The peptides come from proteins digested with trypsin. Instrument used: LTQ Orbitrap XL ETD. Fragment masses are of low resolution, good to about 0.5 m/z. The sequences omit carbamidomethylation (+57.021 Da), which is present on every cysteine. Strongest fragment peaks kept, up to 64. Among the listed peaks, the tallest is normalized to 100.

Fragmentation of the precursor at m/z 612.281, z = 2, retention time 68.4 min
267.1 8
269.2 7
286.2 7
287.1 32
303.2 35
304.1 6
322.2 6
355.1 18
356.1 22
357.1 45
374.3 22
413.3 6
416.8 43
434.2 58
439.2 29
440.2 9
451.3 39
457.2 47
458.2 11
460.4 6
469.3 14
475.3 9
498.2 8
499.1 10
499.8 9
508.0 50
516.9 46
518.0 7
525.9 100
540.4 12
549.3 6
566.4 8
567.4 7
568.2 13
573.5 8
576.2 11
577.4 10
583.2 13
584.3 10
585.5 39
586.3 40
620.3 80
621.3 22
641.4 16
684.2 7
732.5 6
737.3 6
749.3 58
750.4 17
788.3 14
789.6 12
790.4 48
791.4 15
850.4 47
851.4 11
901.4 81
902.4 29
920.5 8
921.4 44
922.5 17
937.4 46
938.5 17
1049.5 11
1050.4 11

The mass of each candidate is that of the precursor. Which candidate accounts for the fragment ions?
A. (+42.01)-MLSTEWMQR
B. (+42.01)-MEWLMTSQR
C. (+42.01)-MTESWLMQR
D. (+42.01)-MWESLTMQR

The answer is (+42.01)-MLSTEWMQR, option A.

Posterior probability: 99%
Assigned peaks:
303.2 y2+
434.2 y3+
620.3 y4+
749.3 y5+
850.4 y6+
937.4 y7+
469.3 y7++
1050.4 y8+
525.9 y8++
287.1 b2+
374.3 b3+
475.3 b4+
790.4 b6+
921.4 b7+
1049.5 b8+
286.2 y2-NH3+
460.4 y7-H2O++
269.2 b2-H2O+
356.1 b3-H2O+
586.3 b5-H2O+
576.2 a5+
621.3 y4+ M+1
750.4 y5+ M+1
791.4 b6+ M+1
851.4 y6+ M+1
922.5 b7+ M+1
938.5 y7+ M+1